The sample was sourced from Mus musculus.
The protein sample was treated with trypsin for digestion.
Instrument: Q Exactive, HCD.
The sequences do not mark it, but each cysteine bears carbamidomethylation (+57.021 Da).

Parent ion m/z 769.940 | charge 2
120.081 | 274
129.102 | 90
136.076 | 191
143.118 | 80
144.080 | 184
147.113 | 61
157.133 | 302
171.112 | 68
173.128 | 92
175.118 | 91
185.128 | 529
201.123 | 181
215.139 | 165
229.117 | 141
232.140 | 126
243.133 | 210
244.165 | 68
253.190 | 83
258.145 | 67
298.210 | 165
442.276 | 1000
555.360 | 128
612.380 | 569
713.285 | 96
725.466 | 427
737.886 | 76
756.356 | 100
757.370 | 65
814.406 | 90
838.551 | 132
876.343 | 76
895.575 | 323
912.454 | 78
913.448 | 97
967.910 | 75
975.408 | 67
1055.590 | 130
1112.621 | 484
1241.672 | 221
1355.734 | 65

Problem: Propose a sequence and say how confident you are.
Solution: ALLEGCGLLGLPLGR 99%

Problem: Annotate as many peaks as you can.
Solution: 143.118 [internal GL-CO], 157.133 [a2], 171.112 [internal GL], 175.118 [y1], 185.128 [b2], 215.139 [internal LE-CO], 232.140 [y2], 243.133 [internal LE], 298.210 [b3], 442.276 [y4], 555.360 [y5], 612.380 [y6], 725.466 [y7], 814.406 [b8], 838.551 [y8], 895.575 [y9], 1055.590 [y10], 1112.621 [y11], 1241.672 [y12]

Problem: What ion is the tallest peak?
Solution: Ion: y4. m/z: 442.276. Corresponds to the last 4 residues (PLGR), charge 1+.

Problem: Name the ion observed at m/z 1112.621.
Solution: At m/z 1112.621: y11, corresponding to the last 11 residues (GCGLLGLPLGR), charge 1+.